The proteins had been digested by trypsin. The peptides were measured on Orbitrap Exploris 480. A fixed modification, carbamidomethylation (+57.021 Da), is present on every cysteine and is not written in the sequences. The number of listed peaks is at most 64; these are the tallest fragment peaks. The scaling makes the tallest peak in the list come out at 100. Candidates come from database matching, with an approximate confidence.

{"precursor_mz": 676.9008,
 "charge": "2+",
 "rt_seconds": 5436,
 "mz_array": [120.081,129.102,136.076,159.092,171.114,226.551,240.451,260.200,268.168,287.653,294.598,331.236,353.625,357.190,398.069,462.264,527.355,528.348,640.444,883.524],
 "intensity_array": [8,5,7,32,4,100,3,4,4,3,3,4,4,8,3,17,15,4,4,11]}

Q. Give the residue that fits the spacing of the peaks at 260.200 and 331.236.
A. For a gap of 71.036, the match is alanine (A), with residue mass 71.037.

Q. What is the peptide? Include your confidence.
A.
1. GLWLNEIPVALK [99%]

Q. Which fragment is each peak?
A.
imm(W) 159.092
y5 527.355
y8 883.524
b3 357.190
y1-H2O 129.102
y2 260.200
y6 640.444
y3 331.236
int. PVA 268.168
b2 171.114

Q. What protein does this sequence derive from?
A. Protein kinase domain-containing protein (FOMPIDRAFT_1154493, S8ESK7, Fomitopsis schrenkii), residues 138 to 149.

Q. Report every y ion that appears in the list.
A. y2, y3, y5, y6 and y8.